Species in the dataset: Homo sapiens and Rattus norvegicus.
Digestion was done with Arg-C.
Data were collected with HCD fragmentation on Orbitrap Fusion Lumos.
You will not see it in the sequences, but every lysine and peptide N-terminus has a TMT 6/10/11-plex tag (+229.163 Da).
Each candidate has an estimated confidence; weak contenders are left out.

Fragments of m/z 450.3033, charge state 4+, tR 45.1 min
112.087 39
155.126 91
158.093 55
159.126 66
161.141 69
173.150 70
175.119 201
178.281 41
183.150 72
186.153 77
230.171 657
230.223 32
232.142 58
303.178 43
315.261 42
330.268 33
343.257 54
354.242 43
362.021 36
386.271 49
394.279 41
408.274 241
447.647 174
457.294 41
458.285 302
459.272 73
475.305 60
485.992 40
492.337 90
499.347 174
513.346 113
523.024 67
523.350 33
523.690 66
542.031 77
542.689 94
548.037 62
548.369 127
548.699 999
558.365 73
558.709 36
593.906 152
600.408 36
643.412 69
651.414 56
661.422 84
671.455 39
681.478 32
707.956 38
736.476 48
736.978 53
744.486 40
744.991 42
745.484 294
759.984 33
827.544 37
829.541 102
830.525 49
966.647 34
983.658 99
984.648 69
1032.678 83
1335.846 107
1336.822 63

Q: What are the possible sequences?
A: IDKPILKAGR 99%

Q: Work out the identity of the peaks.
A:
112.087  imm. R-NH3
158.093  y1-NH3
175.119  y1
230.171  intact tag
232.142  y2
303.178  y3
315.261  a1
343.257  b1
408.274  b3 2+
447.647  y8 3+
458.285  b2
485.992  y9 3+
492.337  y7 2+
499.347  b7 3+
513.346  b5 2+
523.024  b8 3+
542.031  b9 3+
643.412  y4-NH3
966.647  y7-NH3
983.658  y7